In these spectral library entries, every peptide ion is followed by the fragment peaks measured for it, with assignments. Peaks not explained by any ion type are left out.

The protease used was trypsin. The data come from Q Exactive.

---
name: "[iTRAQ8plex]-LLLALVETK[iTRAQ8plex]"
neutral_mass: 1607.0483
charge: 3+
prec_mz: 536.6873
masses: [102.055,157.133,185.128,185.164,201.123,213.159,226.161,229.118,276.683,305.208,390.297,418.292,451.313,503.380,531.376,552.361,616.466,644.460,663.395,681.403,687.504,715.495,780.466,828.579]
heights: [6,2,5,9,9,5,3,8,3,17,5,63,42,6,84,41,8,62,17,30,2,100,15,29]
label: ["Imm-E","int LA-28","int LA","int LV-28","int VE-28","int LV","y1^2","int VE","y2^2","intact tag","a1","b1","y1","a2","b2","y2","a3","b3","y3-18","y3","a4","b4","y4","b5"]
Probability correct: 0.99

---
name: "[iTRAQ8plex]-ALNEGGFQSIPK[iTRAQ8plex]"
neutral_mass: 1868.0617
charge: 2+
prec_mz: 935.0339
masses: [305.207,376.244,451.313,461.336,489.331,548.366,603.369,732.405,846.462,993.521,994.524,1121.570,1122.574,1190.598,1208.612,1209.609,1303.690]
heights: [12,43,15,4,21,100,19,4,6,5,6,5,6,16,12,15,6]
label: ["intact tag","b1","y1","a2","b2","y2","b3","b4","b6","b7","b7+i","b8","b8+i","b9-18","b9","b9+i","b10-18"]
Probability correct: 0.99

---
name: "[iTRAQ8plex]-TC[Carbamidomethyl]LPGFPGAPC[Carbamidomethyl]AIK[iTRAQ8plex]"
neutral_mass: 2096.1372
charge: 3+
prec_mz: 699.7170
masses: [133.043,226.118,305.208,329.127,406.256,442.211,446.763,451.314,559.312,564.395,566.286,635.431,651.372,679.368,795.462,833.447,892.520,952.512,980.509,1117.622,1118.619,1134.589,1205.626]
heights: [14,32,23,33,15,15,51,100,6,37,42,40,30,70,24,51,40,27,42,5,6,5,9]
label: ["Imm-C(cam)","int PGA","intact tag","int APC[Carbamidomethyl]","b1","int PC[Carbamidomethyl]AI","y5^2","y1","y8^2","y2","b2","y3","a3","b3","y4","b5","y5","a6","b6","y8","y8+i","b8","b9"]
Probability correct: 0.99